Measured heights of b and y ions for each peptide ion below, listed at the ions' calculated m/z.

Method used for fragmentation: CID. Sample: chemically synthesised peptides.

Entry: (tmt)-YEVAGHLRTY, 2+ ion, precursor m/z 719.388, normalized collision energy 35
mz:283.129 int:1 [y2]
mz:345.190 int:1 [y5(2+)]
mz:393.234 int:23 [b1]
mz:439.230 int:9 [y3]
mz:443.735 int:50 [b6(2+)]
mz:500.277 int:16 [b7(2+)]
mz:522.276 int:72 [b2]
mz:523.275 int:14 [y9(2+)]
mz:552.314 int:14 [y4]
mz:578.327 int:100 [b8(2+)]
mz:621.345 int:41 [b3]
mz:628.851 int:57 [b9(2+)]
mz:689.373 int:32 [y5]
mz:692.382 int:35 [b4]
mz:746.394 int:36 [y6]
mz:749.403 int:35 [b5]
mz:817.432 int:46 [y7]
mz:886.462 int:33 [b6]
mz:916.500 int:64 [y8]
mz:999.546 int:14 [b7]
mz:1045.542 int:48 [y9]

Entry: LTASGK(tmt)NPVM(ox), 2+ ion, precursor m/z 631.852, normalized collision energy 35
mz:265.122 int:3 [y2]
mz:362.174 int:34 [y3]
mz:373.208 int:2 [b4]
mz:394.247 int:2 [b6(2+)]
mz:417.241 int:2 [y5(2+)]
mz:430.230 int:2 [b5]
mz:445.752 int:3 [y6(2+)]
mz:451.269 int:3 [b7(2+)]
mz:476.217 int:23 [y4]
mz:489.268 int:40 [y7(2+)]
mz:499.795 int:9 [b8(2+)]
mz:524.787 int:46 [y8(2+)]
mz:549.329 int:100 [b9(2+)]
mz:575.310 int:13 [y9(2+)]
mz:787.488 int:26 [b6]
mz:833.475 int:7 [y5]
mz:890.497 int:12 [y6]
mz:901.530 int:62 [b7]
mz:977.529 int:9 [y7]
mz:998.583 int:2 [b8]
mz:1048.566 int:3 [y8]
mz:1097.652 int:14 [b9]

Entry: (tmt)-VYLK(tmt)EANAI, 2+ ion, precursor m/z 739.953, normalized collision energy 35
mz:329.239 int:19 [b1]
mz:481.826 int:16 [b4(2+)]
mz:492.302 int:14 [b2]
mz:546.347 int:68 [b5(2+)]
mz:581.865 int:45 [b6(2+)]
mz:605.386 int:12 [b3]
mz:638.887 int:100 [b7(2+)]
mz:674.405 int:89 [b8(2+)]
mz:874.520 int:18 [y6]
mz:962.644 int:4 [b4]
mz:987.604 int:17 [y7]
mz:1091.687 int:4 [b5]
mz:1150.667 int:43 [y8]
mz:1162.724 int:5 [b6]

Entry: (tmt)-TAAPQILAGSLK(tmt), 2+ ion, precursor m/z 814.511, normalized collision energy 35
mz:331.218 int:14 [b1]
mz:376.276 int:14 [y1]
mz:402.255 int:34 [b2]
mz:473.292 int:54 [b3]
mz:489.360 int:7 [y2]
mz:570.345 int:2 [b4]
mz:576.392 int:8 [y3]
mz:578.369 int:2 [y9(2+)]
mz:633.413 int:32 [y4]
mz:698.403 int:20 [b5]
mz:704.450 int:30 [y5]
mz:817.534 int:5 [y6]
mz:924.572 int:20 [b7]
mz:930.619 int:12 [y7]
mz:995.609 int:16 [b8]
mz:1052.630 int:4 [b9]
mz:1058.677 int:3 [y8]
mz:1139.662 int:6 [b10]
mz:1155.730 int:100 [y9]
mz:1226.767 int:16 [y10]
mz:1252.746 int:4 [b11]
mz:1297.804 int:10 [y11]

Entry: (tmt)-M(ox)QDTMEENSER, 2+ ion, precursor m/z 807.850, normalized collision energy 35
mz:304.162 int:1 [y2]
mz:377.206 int:3 [b1]
mz:391.194 int:2 [y3]
mz:505.237 int:26 [y4]
mz:619.751 int:2 [y10(2+)]
mz:620.291 int:31 [b3]
mz:634.279 int:25 [y5]
mz:721.339 int:4 [b4]
mz:763.322 int:6 [y6]
mz:852.379 int:4 [b5]
mz:894.362 int:6 [y7]
mz:981.422 int:13 [b6]
mz:995.410 int:100 [y8]
mz:1110.464 int:21 [b7]
mz:1224.507 int:2 [b8]
mz:1238.495 int:9 [y10]
mz:1311.539 int:2 [b9]
mz:1440.582 int:7 [b10]

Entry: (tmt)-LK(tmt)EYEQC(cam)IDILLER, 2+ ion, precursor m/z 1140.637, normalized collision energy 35
mz:343.254 int:3 [b1]
mz:417.246 int:4 [y3]
mz:530.330 int:8 [y4]
mz:643.414 int:96 [y5]
mz:644.832 int:20 [y10(2+)]
mz:700.512 int:17 [b2]
mz:705.379 int:5 [b7(2+)]
mz:758.441 int:9 [y6]
mz:761.921 int:6 [b8(2+)]
mz:819.434 int:100 [b9(2+)]
mz:829.555 int:25 [b3]
mz:871.525 int:5 [y7]
mz:875.976 int:39 [b10(2+)]
mz:932.518 int:23 [b11(2+)]
mz:969.514 int:26 [y13(2+)]
mz:989.060 int:3 [b12(2+)]
mz:992.618 int:15 [b4]
mz:1031.555 int:10 [y8]
mz:1053.582 int:17 [b13(2+)]
mz:1121.661 int:28 [b5]
mz:1159.614 int:15 [y9]
mz:1249.719 int:12 [b6]
mz:1288.657 int:8 [y10]
mz:1409.750 int:8 [b7]
mz:1451.720 int:26 [y11]
mz:1522.834 int:9 [b8]
mz:1580.762 int:16 [y12]
mz:1637.861 int:88 [b9]
mz:1750.945 int:10 [b10]
mz:1864.029 int:6 [b11]
mz:1938.020 int:6 [y13]
mz:1977.113 int:5 [b12]

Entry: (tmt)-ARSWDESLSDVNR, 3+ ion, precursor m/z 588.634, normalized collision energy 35
mz:175.119 int:3 [y1]
mz:229.158 int:2 [b2(2+)]
mz:272.674 int:3 [b3(2+)]
mz:289.162 int:2 [y2]
mz:301.207 int:1 [b1]
mz:388.230 int:42 [y3]
mz:423.227 int:72 [b5(2+)]
mz:460.228 int:1 [y8(2+)]
mz:487.748 int:17 [b6(2+)]
mz:503.257 int:3 [y4]
mz:517.741 int:1 [y9(2+)]
mz:531.264 int:6 [b7(2+)]
mz:544.340 int:2 [b3]
mz:631.322 int:3 [b9(2+)]
mz:688.836 int:100 [b10(2+)]
mz:703.373 int:5 [y6]
mz:732.347 int:2 [y12(2+)]
mz:738.370 int:4 [b11(2+)]
mz:790.405 int:9 [y7]
mz:795.391 int:8 [b12(2+)]
mz:845.447 int:1 [b5]
mz:919.448 int:15 [y8]

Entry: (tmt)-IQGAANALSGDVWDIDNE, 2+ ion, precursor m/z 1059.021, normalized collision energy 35
mz:343.254 int:3 [b1]
mz:377.130 int:5 [y3]
mz:471.313 int:5 [b2]
mz:490.214 int:3 [y4]
mz:528.334 int:4 [b3]
mz:599.371 int:11 [b4]
mz:605.241 int:12 [y5]
mz:670.409 int:16 [b5]
mz:784.451 int:19 [b6]
mz:791.321 int:31 [y6]
mz:855.489 int:36 [b7]
mz:890.389 int:11 [y7]
mz:968.573 int:100 [b8]
mz:1005.416 int:4 [y8]
mz:1112.626 int:8 [b10]
mz:1149.469 int:48 [y10]
mz:1227.653 int:24 [b11]
mz:1262.554 int:17 [y11]
mz:1326.721 int:60 [b12]
mz:1333.591 int:7 [y12]
mz:1447.634 int:7 [y13]
mz:1512.801 int:36 [b13]
mz:1518.671 int:4 [y14]
mz:1627.828 int:8 [b14]
mz:1646.729 int:3 [y16]
mz:1740.912 int:18 [b15]
mz:1774.788 int:3 [y17]
mz:1855.939 int:4 [b16]